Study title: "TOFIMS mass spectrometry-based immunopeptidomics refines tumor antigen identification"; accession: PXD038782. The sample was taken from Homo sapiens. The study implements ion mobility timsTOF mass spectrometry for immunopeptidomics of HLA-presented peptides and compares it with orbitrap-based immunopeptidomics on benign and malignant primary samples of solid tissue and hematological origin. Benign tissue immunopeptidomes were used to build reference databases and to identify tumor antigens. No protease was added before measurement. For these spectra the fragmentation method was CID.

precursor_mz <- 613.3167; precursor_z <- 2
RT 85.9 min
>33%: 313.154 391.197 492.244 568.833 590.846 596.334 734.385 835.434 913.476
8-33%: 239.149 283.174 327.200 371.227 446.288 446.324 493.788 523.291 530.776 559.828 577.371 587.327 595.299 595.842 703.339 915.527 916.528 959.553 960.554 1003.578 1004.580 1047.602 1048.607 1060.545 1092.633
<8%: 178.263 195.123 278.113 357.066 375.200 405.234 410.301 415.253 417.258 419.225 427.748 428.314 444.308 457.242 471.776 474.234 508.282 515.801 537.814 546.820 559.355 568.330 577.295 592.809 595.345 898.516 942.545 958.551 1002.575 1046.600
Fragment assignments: 313.154 -> y(2) +FF, 523.291 -> y(4) +PI, 734.385 -> y(6) +PN, 835.434 -> y(7) +T, 278.113 -> b(2) +NY, 391.197 -> b(3) +I, 492.244 -> b(4) +T, 703.339 -> b(6) +PN, 913.476 -> b(8) +PI, 1060.545 -> b(9) +F, 474.234 -> b(4)-H2O
Call: NYITPNPIFF
How sure: 0.99
Modified residues: none
Calculated monoisotopic mass: 1224.6179 Da
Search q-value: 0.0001
Protein: Sulfite oxidase, mitochondrial (SUOX, P51687)
Location: 206-215
Measured neutral mass: 1224.619 Da
Order taken from the database: N1-Y2, P5-N6, P7-I8